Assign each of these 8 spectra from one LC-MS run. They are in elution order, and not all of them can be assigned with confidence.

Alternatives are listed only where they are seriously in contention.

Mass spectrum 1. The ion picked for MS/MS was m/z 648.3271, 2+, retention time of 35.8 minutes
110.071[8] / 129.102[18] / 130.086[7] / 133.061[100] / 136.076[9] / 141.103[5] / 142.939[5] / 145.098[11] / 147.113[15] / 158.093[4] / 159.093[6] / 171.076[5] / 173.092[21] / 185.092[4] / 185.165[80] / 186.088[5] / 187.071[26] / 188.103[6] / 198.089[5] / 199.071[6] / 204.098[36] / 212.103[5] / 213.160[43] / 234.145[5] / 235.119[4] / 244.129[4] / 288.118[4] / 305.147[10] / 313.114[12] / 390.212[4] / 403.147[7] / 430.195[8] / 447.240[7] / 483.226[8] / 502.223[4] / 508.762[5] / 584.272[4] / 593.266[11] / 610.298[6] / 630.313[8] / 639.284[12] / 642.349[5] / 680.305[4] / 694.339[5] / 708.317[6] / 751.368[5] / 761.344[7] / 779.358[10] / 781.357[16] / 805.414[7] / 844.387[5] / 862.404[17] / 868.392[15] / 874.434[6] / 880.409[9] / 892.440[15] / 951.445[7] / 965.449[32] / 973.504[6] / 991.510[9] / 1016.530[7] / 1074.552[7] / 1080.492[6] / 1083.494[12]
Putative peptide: IVADKDYSVTAN
Certainty: secure
Other possibilities: n/a
Marked peaks:
133.061	y_1
136.076	Y immonium
145.098	int TA-CO
173.092	int TA
185.165	a_2
186.088	y_2-H2O
187.071	y_2-NH3
204.098	y_2
213.160	b_2
244.129	int DK
288.118	y_3-NH3
305.147	y_3
430.195	int ADKD
642.349	b_6
805.414	b_7
874.434	b_8-H2O
880.409	y_8-NH3
892.440	b_8
973.504	b_9-H2O
991.510	b_9
1074.552	b_10-H2O
1083.494	y_10

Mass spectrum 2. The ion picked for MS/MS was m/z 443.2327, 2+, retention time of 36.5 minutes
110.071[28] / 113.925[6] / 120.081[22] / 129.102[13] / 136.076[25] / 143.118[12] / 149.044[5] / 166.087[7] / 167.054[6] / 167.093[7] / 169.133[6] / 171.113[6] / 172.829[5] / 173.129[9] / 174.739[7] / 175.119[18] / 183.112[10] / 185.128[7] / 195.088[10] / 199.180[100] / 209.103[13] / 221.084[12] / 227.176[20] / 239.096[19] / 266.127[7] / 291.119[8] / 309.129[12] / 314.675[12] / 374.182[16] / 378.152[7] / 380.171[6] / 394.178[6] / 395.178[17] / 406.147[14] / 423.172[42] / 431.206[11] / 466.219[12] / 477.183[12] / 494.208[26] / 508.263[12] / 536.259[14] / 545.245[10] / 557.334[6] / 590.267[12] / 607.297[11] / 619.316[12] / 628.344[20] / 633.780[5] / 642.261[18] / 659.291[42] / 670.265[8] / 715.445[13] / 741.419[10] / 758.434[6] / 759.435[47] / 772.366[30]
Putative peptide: ILNNGHAF
Certainty: secure
Other possibilities: n/a
Marked peaks:
110.071	H immonium
120.081	F immonium
166.087	y_1
199.180	a_2
227.176	b_2
266.127	int GHA
309.129	int NGH
374.182	y_3
380.171	int NGHA
423.172	int NNGH
431.206	y_4
545.245	y_5
642.261	y_6-NH3
659.291	y_6
772.366	y_7

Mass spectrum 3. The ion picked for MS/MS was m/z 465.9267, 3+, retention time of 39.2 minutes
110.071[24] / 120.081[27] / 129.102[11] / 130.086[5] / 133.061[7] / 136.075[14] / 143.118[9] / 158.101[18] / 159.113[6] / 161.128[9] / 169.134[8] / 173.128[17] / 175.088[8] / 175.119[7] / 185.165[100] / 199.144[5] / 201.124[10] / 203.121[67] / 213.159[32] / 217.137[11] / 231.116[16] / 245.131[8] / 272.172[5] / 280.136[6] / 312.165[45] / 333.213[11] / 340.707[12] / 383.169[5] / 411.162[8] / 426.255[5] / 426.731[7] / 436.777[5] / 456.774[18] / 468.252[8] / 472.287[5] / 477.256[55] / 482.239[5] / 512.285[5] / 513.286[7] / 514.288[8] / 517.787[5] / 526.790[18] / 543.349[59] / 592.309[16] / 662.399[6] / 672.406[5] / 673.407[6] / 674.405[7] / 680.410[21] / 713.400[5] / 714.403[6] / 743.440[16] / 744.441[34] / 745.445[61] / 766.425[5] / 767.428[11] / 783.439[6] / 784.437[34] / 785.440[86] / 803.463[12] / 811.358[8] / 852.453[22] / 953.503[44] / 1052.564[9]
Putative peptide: no reliable match

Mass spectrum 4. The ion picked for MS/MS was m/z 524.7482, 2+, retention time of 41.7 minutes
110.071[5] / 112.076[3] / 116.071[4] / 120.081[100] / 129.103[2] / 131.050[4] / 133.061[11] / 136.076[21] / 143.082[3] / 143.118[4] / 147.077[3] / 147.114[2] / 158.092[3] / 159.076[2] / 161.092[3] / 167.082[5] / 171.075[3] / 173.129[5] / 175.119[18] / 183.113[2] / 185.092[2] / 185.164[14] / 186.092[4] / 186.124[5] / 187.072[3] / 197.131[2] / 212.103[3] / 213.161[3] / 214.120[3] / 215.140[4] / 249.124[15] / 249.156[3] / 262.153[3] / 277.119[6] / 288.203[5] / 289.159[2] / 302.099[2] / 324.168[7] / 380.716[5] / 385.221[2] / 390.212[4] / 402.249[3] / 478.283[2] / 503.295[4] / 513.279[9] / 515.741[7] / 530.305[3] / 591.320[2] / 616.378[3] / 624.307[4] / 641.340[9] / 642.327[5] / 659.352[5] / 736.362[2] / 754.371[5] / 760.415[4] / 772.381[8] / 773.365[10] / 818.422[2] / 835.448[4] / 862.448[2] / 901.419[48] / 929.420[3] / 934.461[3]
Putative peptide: FEME[Dehydrated]QNLR
Certainty: probable
Other possibilities: n/a
Marked peaks:
120.081	F immonium
158.092	y_1-NH3
175.119	y_1
249.124	a_2
277.119	b_2
288.203	y_2
385.221	y_3-NH3
402.249	y_3
513.279	y_4-NH3
515.741	precursor-H2O++
530.305	y_4
624.307	y_5-NH3
641.340	y_5
754.371	y_6-H2O
772.381	y_6
901.419	y_7

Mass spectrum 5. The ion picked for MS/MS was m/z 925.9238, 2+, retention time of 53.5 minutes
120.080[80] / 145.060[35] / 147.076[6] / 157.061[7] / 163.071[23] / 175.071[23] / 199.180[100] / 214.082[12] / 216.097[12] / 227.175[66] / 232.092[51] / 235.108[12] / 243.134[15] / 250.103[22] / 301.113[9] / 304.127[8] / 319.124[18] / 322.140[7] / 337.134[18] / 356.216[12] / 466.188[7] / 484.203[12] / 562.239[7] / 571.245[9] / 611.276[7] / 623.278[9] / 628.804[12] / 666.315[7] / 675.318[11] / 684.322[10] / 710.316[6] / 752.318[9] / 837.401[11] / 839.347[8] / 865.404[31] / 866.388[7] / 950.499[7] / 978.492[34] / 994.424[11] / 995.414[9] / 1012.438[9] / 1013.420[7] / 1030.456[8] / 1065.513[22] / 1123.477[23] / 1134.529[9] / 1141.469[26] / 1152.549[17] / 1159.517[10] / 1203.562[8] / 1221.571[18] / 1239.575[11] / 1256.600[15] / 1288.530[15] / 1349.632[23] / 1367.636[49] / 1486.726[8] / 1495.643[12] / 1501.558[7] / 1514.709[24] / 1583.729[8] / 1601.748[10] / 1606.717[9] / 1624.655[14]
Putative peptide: LLEGEDAHLSSSQFSSGS
Certainty: secure
Other possibilities: n/a
Marked peaks:
120.080	F immonium
145.060	y_2-H2O
147.076	int SS-CO
157.061	int SS-H2O
163.071	y_2
175.071	int SS
199.180	a_2
216.097	int SQ
227.175	b_2
232.092	y_3-H2O
235.108	int FS
243.134	int LE
250.103	y_3
304.127	int FSS-H2O
319.124	y_4-H2O
322.140	int FSS
337.134	y_4
356.216	b_3
466.188	y_5-H2O
484.203	y_5
675.318	b_13-H2O++
684.322	b_13++
865.404	b_8
978.492	b_9
1065.513	b_10
1134.529	b_11-H2O
1152.549	b_11
1221.571	b_12-H2O
1239.575	b_12
1349.632	b_13-H2O
1367.636	b_13
1514.709	b_14
1583.729	b_15-H2O
1601.748	b_15
1624.655	y_16

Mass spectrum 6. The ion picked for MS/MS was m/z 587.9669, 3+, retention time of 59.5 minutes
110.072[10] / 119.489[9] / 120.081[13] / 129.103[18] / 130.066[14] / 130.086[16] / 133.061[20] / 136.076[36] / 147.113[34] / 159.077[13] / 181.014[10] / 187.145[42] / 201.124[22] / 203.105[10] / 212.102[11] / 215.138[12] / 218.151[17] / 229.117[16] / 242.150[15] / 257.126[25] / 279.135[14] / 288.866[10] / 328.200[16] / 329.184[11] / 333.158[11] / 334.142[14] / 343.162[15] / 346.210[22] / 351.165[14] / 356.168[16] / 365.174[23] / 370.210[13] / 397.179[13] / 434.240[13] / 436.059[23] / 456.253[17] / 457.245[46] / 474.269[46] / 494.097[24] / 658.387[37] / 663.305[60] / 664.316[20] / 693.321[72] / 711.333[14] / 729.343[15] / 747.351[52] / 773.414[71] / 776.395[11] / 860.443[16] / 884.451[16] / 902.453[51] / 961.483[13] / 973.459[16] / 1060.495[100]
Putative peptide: NK[Hex]LNDLEDALQQAK
Certainty: favoured
Other possibilities: n/a
Marked peaks:
129.103	y_1-H2O
130.086	y_1-NH3
147.113	y_1
201.124	y_2-NH3
203.105	b_2++
218.151	y_2
328.200	y_3-H2O
329.184	y_3-NH3
343.162	int LND
346.210	y_3
365.174	b_5-H2O++
370.210	int LQQ
457.245	y_4-NH3
474.269	y_4
658.387	y_6
729.343	b_5-H2O
747.351	b_5
773.414	y_7
860.443	b_6
884.451	y_8-H2O
902.453	y_8

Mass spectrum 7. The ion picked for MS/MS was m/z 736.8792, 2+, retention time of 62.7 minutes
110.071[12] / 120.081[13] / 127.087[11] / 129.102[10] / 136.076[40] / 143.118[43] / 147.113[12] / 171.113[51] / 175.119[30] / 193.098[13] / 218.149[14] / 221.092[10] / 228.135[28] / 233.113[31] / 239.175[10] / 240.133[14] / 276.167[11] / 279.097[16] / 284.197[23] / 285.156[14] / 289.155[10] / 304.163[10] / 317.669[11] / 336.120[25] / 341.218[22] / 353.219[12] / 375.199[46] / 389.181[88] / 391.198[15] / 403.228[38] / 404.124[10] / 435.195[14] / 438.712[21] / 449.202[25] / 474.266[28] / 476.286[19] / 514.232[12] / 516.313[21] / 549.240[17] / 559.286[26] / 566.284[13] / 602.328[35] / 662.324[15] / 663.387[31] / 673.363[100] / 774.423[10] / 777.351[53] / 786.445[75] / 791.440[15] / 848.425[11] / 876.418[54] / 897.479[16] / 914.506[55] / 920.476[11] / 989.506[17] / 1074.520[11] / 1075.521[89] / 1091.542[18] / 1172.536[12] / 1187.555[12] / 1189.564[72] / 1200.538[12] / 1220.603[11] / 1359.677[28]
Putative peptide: IGLN[Deamidated]C[Carbamidomethyl]QLAQVAER
Certainty: probable
Other possibilities: IGLNC[Carbamidomethyl]Q[Deamidated]LAQVAER, outside chance
Marked peaks (first sequence):
143.118	a_2
171.113	b_2
175.119	y_1
284.197	b_3
304.163	y_2
375.199	y_3
404.124	int N[Deamidated]C[Carbamidomethyl]Q
474.266	y_4
602.328	y_5
673.363	y_6
786.445	y_7
897.479	y_8-NH3
914.506	y_8
1172.536	y_10-NH3
1189.564	y_10
1359.677	y_12

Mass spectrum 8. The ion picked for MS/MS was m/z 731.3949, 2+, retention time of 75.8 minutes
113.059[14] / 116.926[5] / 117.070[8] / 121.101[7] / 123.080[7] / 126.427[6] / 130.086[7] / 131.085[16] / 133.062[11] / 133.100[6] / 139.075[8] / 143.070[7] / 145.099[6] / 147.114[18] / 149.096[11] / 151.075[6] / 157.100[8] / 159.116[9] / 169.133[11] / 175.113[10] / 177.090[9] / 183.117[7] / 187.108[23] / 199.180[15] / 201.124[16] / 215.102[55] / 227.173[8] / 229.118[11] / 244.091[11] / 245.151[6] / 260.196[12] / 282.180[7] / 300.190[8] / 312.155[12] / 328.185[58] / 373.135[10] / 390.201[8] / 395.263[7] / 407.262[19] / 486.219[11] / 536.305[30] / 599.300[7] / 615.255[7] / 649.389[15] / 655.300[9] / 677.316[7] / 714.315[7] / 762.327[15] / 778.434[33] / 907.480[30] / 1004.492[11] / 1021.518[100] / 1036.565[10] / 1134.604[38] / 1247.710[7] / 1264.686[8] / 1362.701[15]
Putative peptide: VDLLNQ[Deamidated]EIEFLK
Certainty: probable
Other possibilities: n/a
Marked peaks:
130.086	y_1-NH3
147.114	y_1
187.108	a_2
199.180	int LL-CO
201.124	int DL-CO
215.102	b_2
227.173	int LL
229.118	int DL
244.091	int NQ[Deamidated]
260.196	y_2
300.190	a_3
328.185	b_3
373.135	int NQ[Deamidated]E
390.201	int IEF
407.262	y_3
486.219	int LNQ[Deamidated]E
536.305	y_4
649.389	y_5
778.434	y_6
907.480	y_7
1004.492	y_8-NH3
1021.518	y_8
1134.604	y_9
1247.710	y_10
1362.701	y_11

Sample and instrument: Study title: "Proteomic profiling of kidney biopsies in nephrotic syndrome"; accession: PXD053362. The sample under study is from Homo sapiens. Kidney biopsies from children and adults with idiopathic nephrotic syndrome, classified as minimal change disease or focal segmental glomerulosclerosis across three age groups, were laser-microdissected into glomeruli and tubulointerstitium and analysed by label-free proteomics. The aim was to find proteomic patterns related to histological pattern and age. Conditions of this sample: material: laser-microdissected kidney biopsy tissue (FFPE); clinical group: idiopathic nephrotic syndrome. Proteolytic enzyme: trypsin. Note that the data were acquired on Orbitrap Exploris 480 with HCD fragmentation.